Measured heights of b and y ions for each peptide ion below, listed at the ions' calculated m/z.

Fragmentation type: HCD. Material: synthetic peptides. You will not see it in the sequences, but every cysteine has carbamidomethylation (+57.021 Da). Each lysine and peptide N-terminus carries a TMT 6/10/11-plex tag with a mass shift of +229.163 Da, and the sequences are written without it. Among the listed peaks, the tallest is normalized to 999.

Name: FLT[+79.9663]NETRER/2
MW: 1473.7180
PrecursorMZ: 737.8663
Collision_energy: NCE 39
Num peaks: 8
175.119 809 y1
304.162 180 y2
377.239 999 b1
460.263 50 y3
490.323 400 b2
561.310 190 y4
690.353 60 y5
804.396 150 y6

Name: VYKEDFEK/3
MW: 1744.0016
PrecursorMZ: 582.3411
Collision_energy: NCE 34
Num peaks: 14
329.239 120 b1
376.276 120 y1
425.284 50 b3^2
489.805 90 b4^2
492.302 30 b2
505.318 40 y2
547.318 999 b5^2
620.853 50 b6^2
627.361 60 y6^2
652.387 340 y3
685.374 60 b7^2
708.892 190 y7^2
767.414 40 y4
896.456 20 y5

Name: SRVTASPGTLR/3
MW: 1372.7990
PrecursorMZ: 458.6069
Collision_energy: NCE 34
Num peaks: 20
175.119 769 y1
237.155 230 b2^2
272.166 490 y5^2
288.203 50 y2
315.682 30 y6^2
337.213 70 b4^2
372.732 60 b5^2
416.248 240 b6^2
446.272 210 y4
493.285 400 b8^2
529.309 40 y10^2
543.325 779 y5
543.809 999 b9^2
600.351 390 b10^2
630.357 300 y6
701.394 150 y7
802.442 100 y8
831.489 50 b6
901.510 80 y9
1086.610 40 b9

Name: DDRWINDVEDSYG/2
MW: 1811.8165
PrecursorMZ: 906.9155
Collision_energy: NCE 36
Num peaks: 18
239.103 120 y2
326.135 20 y3
345.197 140 b1
460.224 120 b2
515.269 70 b6^2
572.783 999 b7^2
616.325 50 b3
622.317 110 b8^2
686.838 180 b9^2
744.352 789 b10^2
787.868 180 b11^2
802.405 20 b4
915.489 20 b5
1144.558 120 b7
1353.607 30 y11
1372.669 30 b9
1468.634 30 y12
1487.696 40 b10

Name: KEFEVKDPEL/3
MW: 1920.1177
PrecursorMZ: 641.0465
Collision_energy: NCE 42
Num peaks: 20
132.102 36 y1
261.145 71 y2
294.218 214 b1^2
358.197 392 y3
358.739 678 b2^2
432.273 214 b3^2
473.224 36 y4
496.794 999 b4^2
546.329 214 b5^2
587.428 143 b1
716.471 143 b2
724.958 107 b6^2
782.471 178 b7^2
830.482 143 y5
863.539 71 b3
929.551 107 y6
992.582 285 b4
1058.593 71 y7
1091.650 143 b5
1205.661 36 y8

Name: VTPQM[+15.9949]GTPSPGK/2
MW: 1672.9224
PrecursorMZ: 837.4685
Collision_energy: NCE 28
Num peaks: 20
329.239 549 b1
376.276 80 y1
430.286 999 b2
433.297 20 y2
530.350 480 y3
574.303 10 y9^2
617.382 40 y4
622.829 320 y10^2
655.398 90 b4
673.353 330 y11^2
714.435 599 y5
802.433 60 b5
859.455 30 b6
872.504 130 y7
960.502 170 b7
1019.539 40 y8
1144.587 70 b9
1147.598 10 y9
1244.651 180 y10
1345.698 70 y11

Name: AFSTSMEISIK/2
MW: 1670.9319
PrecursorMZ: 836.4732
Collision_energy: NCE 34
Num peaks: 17
301.207 719 b1
376.276 999 y1
448.276 380 b2
489.360 160 y2
535.308 330 b3
576.392 549 y3
636.355 140 b4
689.476 390 y4
723.387 340 b5
818.518 190 y5
854.428 270 b6
949.559 190 y6
983.471 789 b7
1036.591 290 y7
1096.555 400 b8
1183.587 400 b9
1371.739 260 y10

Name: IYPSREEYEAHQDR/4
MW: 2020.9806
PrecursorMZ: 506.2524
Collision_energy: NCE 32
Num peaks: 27
175.119 220 y1
278.135 410 y4^2
290.146 80 y2
313.654 360 y5^2
343.254 90 b1
378.175 10 y6^2
418.204 599 y3
423.755 20 b5^2
459.707 30 y7^2
488.277 30 b6^2
535.602 50 b11^3
552.798 330 b7^2
555.263 280 y4
560.585 30 y13^3
578.288 50 b12^3
588.749 20 y9^2
616.630 90 b13^3
626.300 120 y5
634.330 270 b8^2
690.402 10 b4
698.851 999 b9^2
710.316 10 y11^2
734.370 649 b10^2
755.343 30 y6
758.842 90 y12^2
802.899 40 b11^2
840.374 110 y13^2

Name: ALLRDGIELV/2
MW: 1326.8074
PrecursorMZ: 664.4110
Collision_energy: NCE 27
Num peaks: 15
118.086 30 y1
231.170 130 y2
301.207 110 b1
360.213 30 y3
399.755 559 b5^2
414.291 70 b2
428.266 30 b6^2
484.808 60 b7^2
527.375 50 b3
549.329 829 b8^2
605.871 999 b9^2
798.503 40 b5
914.531 40 y8
968.609 30 b7
1027.615 60 y9

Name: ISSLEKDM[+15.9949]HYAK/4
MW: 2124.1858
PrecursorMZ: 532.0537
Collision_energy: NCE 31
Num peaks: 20
305.692 27 y3^2
343.254 27 b1
374.221 107 y4^2
376.276 226 y1
447.313 626 y2
447.739 253 y5^2
456.257 27 y7^3
505.252 13 y6^2
505.946 186 b9^3
517.318 53 b3
558.855 53 b6^2
560.301 107 b10^3
583.980 40 b11^3
610.376 466 y3
616.369 999 b7^2
630.402 40 b4
689.886 320 b8^2
747.435 40 y4
758.416 107 b9^2
759.445 53 b5

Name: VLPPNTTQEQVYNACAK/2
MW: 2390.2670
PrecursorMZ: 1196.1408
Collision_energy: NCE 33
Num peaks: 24
329.239 559 b1
376.276 80 y1
442.323 999 b2
447.313 70 y2
539.375 50 b3
607.344 110 y3
678.381 90 y4
750.471 40 b5
792.424 110 y5
851.519 40 b6
926.957 40 y14^2
952.567 30 b7
955.487 200 y6
975.483 989 y15^2
1032.025 80 y16^2
1054.555 70 y7
1080.625 20 b8
1182.614 60 y8
1209.668 30 b9
1311.656 30 y9
1337.726 20 b10
1436.795 30 b11
1540.763 20 y11
1949.959 40 y15

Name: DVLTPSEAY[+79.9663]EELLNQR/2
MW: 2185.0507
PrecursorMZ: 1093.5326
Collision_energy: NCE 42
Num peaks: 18
175.119 150 y1
303.178 80 y2
345.197 999 b1
417.220 80 y3
444.266 559 b2
530.305 60 y4
557.350 370 b3
643.389 110 y5
658.397 210 b4
772.431 70 y6
842.482 20 b6
901.474 20 y7
971.525 30 b7
1042.562 30 b8
1144.503 10 y8
1215.541 20 y9
1414.634 10 b10
1528.668 30 y12

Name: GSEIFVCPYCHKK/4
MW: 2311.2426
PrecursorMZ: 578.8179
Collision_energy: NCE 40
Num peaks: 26
287.192 20 b1
290.869 20 y3^3
344.213 20 y4^3
367.270 80 y2^2
374.224 40 b2
376.276 180 y1
398.567 30 y5^3
430.918 60 y6^3
435.800 200 y3^2
484.262 20 y7^3
503.266 759 b3
515.815 290 y4^2
597.347 250 y5^2
616.350 999 b4
645.873 809 y6^2
725.889 230 y7^2
733.534 60 y2
763.419 829 b5
775.423 70 y8^2
848.957 10 y9^2
862.487 190 b6
870.593 40 y3
1022.518 30 b7
1030.623 30 y4
1193.687 10 y5
1290.739 10 y6

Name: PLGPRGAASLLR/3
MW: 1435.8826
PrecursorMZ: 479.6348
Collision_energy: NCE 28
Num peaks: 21
175.119 799 y1
288.203 30 y2
315.700 10 y6^2
375.745 310 b5^2
401.287 40 y3
404.256 30 b6^2
439.774 20 b7^2
440.307 170 b2
470.788 40 y9^2
475.293 90 b8^2
488.319 170 y4
497.328 300 b3
499.299 50 y10^2
518.809 320 b9^2
555.841 50 y11^2
559.356 180 y5
575.351 999 b10^2
630.393 50 y6
631.893 749 b11^2
687.415 230 y7
1149.694 30 b10